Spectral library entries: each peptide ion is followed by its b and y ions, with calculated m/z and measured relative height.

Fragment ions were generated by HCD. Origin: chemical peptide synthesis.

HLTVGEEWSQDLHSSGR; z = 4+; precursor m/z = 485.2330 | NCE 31
1) 175.12 (7) "y1"
2) 232.14 (2) "y2"
3) 251.15 (36) "b2"
4) 272.14 (11) "y5^2+"
5) 319.17 (9) "y3"
6) 328.68 (13) "y6^2+"
7) 352.20 (20) "b3"
8) 386.19 (21) "y7^2+"
9) 406.20 (44) "y4"
10) 450.22 (13) "y8^2+"
11) 451.27 (13) "b4"
12) 493.74 (100) "y9^2+"
13) 508.29 (27) "b5"
14) 543.26 (33) "y5"
15) 586.78 (36) "y10^2+"
16) 637.33 (35) "b6"
17) 651.30 (6) "y11^2+"
18) 656.35 (13) "y6"
19) 766.37 (30) "b7"
20) 771.37 (25) "y7"
21) 899.43 (7) "y8"
22) 986.47 (11) "y9"

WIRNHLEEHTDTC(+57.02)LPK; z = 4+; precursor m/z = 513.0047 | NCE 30
1) 147.11 (40) "y1"
2) 244.17 (100) "y2"
3) 354.19 (38) "b5^2+"
4) 357.25 (6) "y3"
5) 405.87 (6) "b9^3+"
6) 410.73 (20) "b6^2+"
7) 439.55 (4) "b10^3+"
8) 456.27 (18) "b3"
9) 475.25 (12) "b7^2+"
10) 477.90 (26) "b11^3+"
11) 486.23 (16) "y8^2+"
12) 511.58 (18) "b12^3+"
13) 539.78 (22) "b8^2+"
14) 583.95 (18) "y14^3+"
15) 608.30 (22) "b9^2+"
16) 615.28 (14) "y10^2+"
17) 618.33 (42) "y5"
18) 621.64 (40) "y15^3+"
19) 671.82 (16) "y11^2+"
20) 707.37 (40) "b5"
21) 716.34 (22) "b11^2+"
22) 733.35 (38) "y6"
23) 766.87 (16) "b12^2+"
24) 834.40 (28) "y7"
25) 846.88 (8) "b13^2+"
26) 949.50 (4) "b7"
27) 1078.54 (14) "b8"

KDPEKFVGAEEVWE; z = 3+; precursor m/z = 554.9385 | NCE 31
1) 148.06 (100) "y1"
2) 244.13 (27) "b2"
3) 334.14 (37) "y2"
4) 422.73 (3) "b7^2+"
5) 470.22 (8) "b4"
6) 486.76 (4) "b9^2+"
7) 551.28 (13) "b10^2+"
8) 598.32 (8) "b5"
9) 615.80 (53) "b11^2+"
10) 665.34 (37) "b12^2+"
11) 745.39 (6) "b6"
12) 758.38 (7) "b13^2+"
13) 844.46 (6) "b7"
14) 972.51 (5) "b9"
15) 1101.56 (3) "b10"
16) 1230.60 (13) "b11"
17) 1329.67 (9) "b12"

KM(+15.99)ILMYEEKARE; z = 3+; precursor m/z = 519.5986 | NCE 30
1) 148.06 (44) "y1"
2) 195.11 (8) "b3^2+"
3) 252.15 (18) "y4^2+"
4) 276.14 (11) "b2"
5) 304.16 (7) "y2"
6) 316.67 (43) "y5^2+"
7) 317.18 (11) "b5^2+"
8) 375.20 (69) "y3"
9) 381.19 (15) "y6^2+"
10) 389.22 (11) "b3"
11) 462.72 (51) "y7^2+"
12) 463.23 (20) "b7^2+"
13) 502.31 (39) "b4"
14) 503.29 (74) "y4"
15) 528.24 (43) "y8^2+"
16) 584.79 (56) "y9^2+"
17) 632.34 (100) "y5"
18) 633.35 (100) "b5"
19) 641.33 (89) "y10^2+"
20) 714.85 (80) "y11^2+"
21) 761.38 (66) "y6"
22) 796.41 (28) "b6"
23) 924.44 (49) "y7"
24) 925.45 (41) "b7"
25) 1054.49 (5) "b8"
26) 1055.48 (33) "y8"
27) 1168.57 (15) "y9"

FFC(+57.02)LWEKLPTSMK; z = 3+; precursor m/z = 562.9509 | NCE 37
1) 147.11 (17) "y1"
2) 278.15 (7) "y2"
3) 282.15 (5) "y5^2+"
4) 295.14 (6) "b2"
5) 365.19 (18) "y3"
6) 455.17 (9) "b3"
7) 466.23 (10) "y4"
8) 560.30 (8) "y9^2+"
9) 563.29 (100) "y5"
10) 568.26 (3) "b4"
11) 616.84 (4) "y10^2+"
12) 676.37 (22) "y6"
13) 696.85 (14) "y11^2+"
14) 754.34 (1) "b5"
15) 770.39 (5) "y12^2+"
16) 804.46 (16) "y7"
17) 933.51 (20) "y8"
18) 1119.59 (17) "y9"
19) 1232.67 (4) "y10"

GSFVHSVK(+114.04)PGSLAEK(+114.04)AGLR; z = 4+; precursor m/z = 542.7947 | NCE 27
1) 145.06 (7) "b2"
2) 175.12 (4) "y1"
3) 288.20 (2) "y2"
4) 292.13 (2) "b3"
5) 329.70 (5) "y5^2+"
6) 345.22 (17) "y3"
7) 394.22 (3) "y6^2+"
8) 404.89 (6) "y11^3+"
9) 416.26 (23) "y4"
10) 429.74 (4) "y7^2+"
11) 478.75 (23) "b8^2+"
12) 485.61 (4) "y12^3+"
13) 527.28 (3) "b9^2+"
14) 528.26 (4) "b5"
15) 529.80 (4) "y9^2+"
16) 558.31 (4) "y10^2+"
17) 593.33 (11) "y15^3+"
18) 599.30 (2) "b11^2+"
19) 606.84 (100) "y11^2+"
20) 615.29 (3) "b6"
21) 626.35 (10) "y16^3+"
22) 655.85 (5) "b12^2+"
23) 658.40 (9) "y5"
24) 665.35 (4) "b18^3+"
25) 675.37 (28) "y17^3+"
26) 691.36 (3) "b13^2+"
27) 714.36 (12) "b7"
28) 727.91 (8) "y12^2+"
29) 787.44 (10) "y6"
30) 820.96 (2) "y14^2+"
31) 858.48 (12) "y7"
32) 956.49 (7) "b8"
33) 1058.60 (2) "y9"
34) 1115.62 (2) "y10"
35) 1212.67 (2) "y11"

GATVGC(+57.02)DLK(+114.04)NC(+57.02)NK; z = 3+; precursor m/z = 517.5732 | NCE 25
1) 129.07 (8) "b2"
2) 147.11 (3) "y1"
3) 230.11 (12) "b3"
4) 261.16 (3) "y2"
5) 329.18 (2) "b4"
6) 389.19 (5) "y5^2+"
7) 421.19 (4) "y3"
8) 445.73 (7) "y6^2+"
9) 503.24 (3) "y7^2+"
10) 535.23 (19) "y4"
11) 583.26 (9) "y8^2+"
12) 611.77 (100) "y9^2+"
13) 661.30 (42) "y10^2+"
14) 711.83 (43) "y11^2+"
15) 774.35 (1) "b8"
16) 777.37 (10) "y5"
17) 890.45 (3) "y6"
18) 1005.48 (4) "y7"
19) 1222.53 (4) "y9"

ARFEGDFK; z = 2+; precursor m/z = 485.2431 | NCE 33
1) 147.11 (21) "y1"
2) 228.15 (3) "b2"
3) 294.18 (38) "y2"
4) 466.23 (2) "y4"
5) 504.26 (6) "b4"
6) 561.28 (4) "b5"
7) 676.30 (100) "b6"
8) 742.34 (2) "y6"
9) 823.37 (8) "b7"

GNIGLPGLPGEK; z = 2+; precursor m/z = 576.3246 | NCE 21
1) 172.07 (10) "b2"
2) 285.16 (9) "b3"
3) 342.18 (9) "b4"
4) 349.20 (2) "y7^2+"
5) 430.23 (12) "y4"
6) 455.26 (32) "b5"
7) 490.79 (8) "y10^2+"
8) 600.34 (2) "y6"
9) 697.39 (100) "y7"
10) 722.42 (5) "b8"
11) 810.47 (6) "y8"
12) 867.49 (28) "y9"
13) 980.58 (2) "y10"

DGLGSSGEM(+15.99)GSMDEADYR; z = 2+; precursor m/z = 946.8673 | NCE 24
1) 175.12 (18) "y1"
2) 286.14 (13) "b3"
3) 338.18 (62) "y2"
4) 343.16 (12) "b4"
5) 430.19 (18) "b5"
6) 453.21 (32) "y3"
7) 517.23 (17) "b6"
8) 524.25 (32) "y4"
9) 653.29 (24) "y5"
10) 688.76 (3) "y12^2+"
11) 703.29 (19) "b8"
12) 732.27 (18) "y13^2+"
13) 768.32 (27) "y6"
14) 775.79 (27) "y14^2+"
15) 804.30 (100) "y15^2+"
16) 850.32 (20) "b9"
17) 860.84 (25) "y16^2+"
18) 889.35 (20) "y17^2+"
19) 899.36 (24) "y7"
20) 907.35 (3) "b10"
21) 986.39 (12) "y8"
22) 994.38 (7) "b11"
23) 1043.41 (49) "y9"
24) 1125.42 (5) "b12"
25) 1190.45 (38) "y10"
26) 1240.45 (8) "b13"
27) 1319.49 (11) "y11"
28) 1369.49 (5) "b14"
29) 1376.51 (28) "y12"
30) 1440.53 (10) "b15"
31) 1463.54 (18) "y13"
32) 1550.57 (3) "y14"
33) 1555.55 (9) "b16"
34) 1607.59 (3) "y15"

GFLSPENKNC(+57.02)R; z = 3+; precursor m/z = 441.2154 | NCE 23
1) 205.10 (15) "b2"
2) 318.18 (4) "b3"
3) 346.17 (1) "y5^2+"
4) 405.21 (2) "b4"
5) 449.19 (2) "y3"
6) 459.22 (52) "y7^2+"
7) 502.73 (73) "y8^2+"
8) 559.27 (100) "y9^2+"
9) 691.33 (2) "y5"
10) 820.37 (1) "y6"
11) 917.43 (3) "y7"

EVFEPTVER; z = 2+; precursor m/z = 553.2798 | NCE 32
1) 175.12 (7) "y1"
2) 229.12 (13) "b2"
3) 301.17 (17) "y5^2+"
4) 304.16 (4) "y2"
5) 376.19 (3) "b3"
6) 403.23 (4) "y3"
7) 504.28 (6) "y4"
8) 601.33 (100) "y5"
9) 730.37 (17) "y6"
10) 877.44 (42) "y7"

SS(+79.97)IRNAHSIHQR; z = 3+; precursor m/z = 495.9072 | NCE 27
1) 175.12 (10) "y1"
2) 220.62 (8) "y3^2+"
3) 277.16 (5) "y4^2+"
4) 303.18 (11) "y2"
5) 320.68 (31) "y5^2+"
6) 389.21 (18) "y6^2+"
7) 424.73 (3) "y7^2+"
8) 440.24 (70) "y3"
9) 553.32 (41) "y4"
10) 559.80 (7) "y9^2+"
11) 640.35 (100) "y5"